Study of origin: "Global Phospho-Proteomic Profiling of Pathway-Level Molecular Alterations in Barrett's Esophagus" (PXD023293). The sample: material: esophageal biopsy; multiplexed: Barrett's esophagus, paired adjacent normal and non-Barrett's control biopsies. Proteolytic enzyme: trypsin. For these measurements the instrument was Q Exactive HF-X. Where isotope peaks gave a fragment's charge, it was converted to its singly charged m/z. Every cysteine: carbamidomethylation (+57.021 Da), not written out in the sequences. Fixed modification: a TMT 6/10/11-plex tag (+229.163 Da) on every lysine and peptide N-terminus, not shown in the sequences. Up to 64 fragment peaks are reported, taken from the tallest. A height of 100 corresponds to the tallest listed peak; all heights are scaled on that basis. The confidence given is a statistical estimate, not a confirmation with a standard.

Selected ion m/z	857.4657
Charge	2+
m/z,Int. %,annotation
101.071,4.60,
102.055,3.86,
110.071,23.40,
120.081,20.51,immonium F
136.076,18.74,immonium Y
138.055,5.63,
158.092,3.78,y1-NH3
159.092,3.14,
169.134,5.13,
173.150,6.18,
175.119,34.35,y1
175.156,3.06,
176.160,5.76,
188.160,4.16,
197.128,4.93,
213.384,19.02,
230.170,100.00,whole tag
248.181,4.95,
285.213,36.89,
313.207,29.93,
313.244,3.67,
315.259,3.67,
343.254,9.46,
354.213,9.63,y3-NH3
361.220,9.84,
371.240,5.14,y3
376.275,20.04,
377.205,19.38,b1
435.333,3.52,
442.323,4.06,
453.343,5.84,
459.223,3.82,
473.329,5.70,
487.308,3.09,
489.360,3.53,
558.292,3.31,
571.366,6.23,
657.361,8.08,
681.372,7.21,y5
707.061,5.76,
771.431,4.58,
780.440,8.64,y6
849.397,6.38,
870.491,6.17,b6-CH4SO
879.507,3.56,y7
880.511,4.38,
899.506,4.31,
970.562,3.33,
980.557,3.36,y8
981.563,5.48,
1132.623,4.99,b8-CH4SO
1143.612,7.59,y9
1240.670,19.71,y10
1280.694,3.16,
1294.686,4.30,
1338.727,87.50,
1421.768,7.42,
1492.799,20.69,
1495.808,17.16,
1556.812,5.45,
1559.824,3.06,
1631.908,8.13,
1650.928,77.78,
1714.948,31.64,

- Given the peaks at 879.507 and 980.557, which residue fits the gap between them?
  The distance between the peaks is 101.050, which fits the residue mass of threonine (T), 101.048.

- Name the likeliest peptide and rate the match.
  M[Oxidation]PPYTVVYFPVR
Conf.: confident, 99%

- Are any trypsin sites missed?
  There are none.